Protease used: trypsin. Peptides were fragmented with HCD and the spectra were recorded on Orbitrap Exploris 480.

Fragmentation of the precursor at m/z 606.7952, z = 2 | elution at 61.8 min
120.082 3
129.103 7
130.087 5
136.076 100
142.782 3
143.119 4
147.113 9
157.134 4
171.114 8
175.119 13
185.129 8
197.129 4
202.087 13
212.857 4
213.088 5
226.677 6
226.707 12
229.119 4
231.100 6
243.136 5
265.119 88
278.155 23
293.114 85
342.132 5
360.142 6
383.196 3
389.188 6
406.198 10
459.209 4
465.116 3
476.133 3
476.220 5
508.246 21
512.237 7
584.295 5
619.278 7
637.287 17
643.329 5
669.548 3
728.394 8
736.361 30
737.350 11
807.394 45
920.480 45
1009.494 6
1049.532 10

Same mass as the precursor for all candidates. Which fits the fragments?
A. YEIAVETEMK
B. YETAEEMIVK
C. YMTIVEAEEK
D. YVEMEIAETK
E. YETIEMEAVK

A fits best. Matched fragment ions of the b and y series: 10 for A, 4 for B, 3 for C, 2 for D and 4 for E.

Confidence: 99%
Matched peaks:
ion	m/z
y1-18	129.103
y1-17	130.087
immonium Y	136.076
internal AV-28	143.119
y1	147.113
internal IA-28	157.134
internal AV	171.114
internal IA	185.129
internal ET-18	213.088
internal VE	229.119
internal ET	231.100
internal EI	243.136
a2	265.119
y2	278.155
b2	293.114
internal ETE-18	342.132
internal ETE	360.142
y3-18	389.188
b3	406.198
internal VETE	459.209
y4	508.246
y5-18	619.278
y5	637.287
y6	736.361
y7	807.394
y8	920.480
y9	1049.532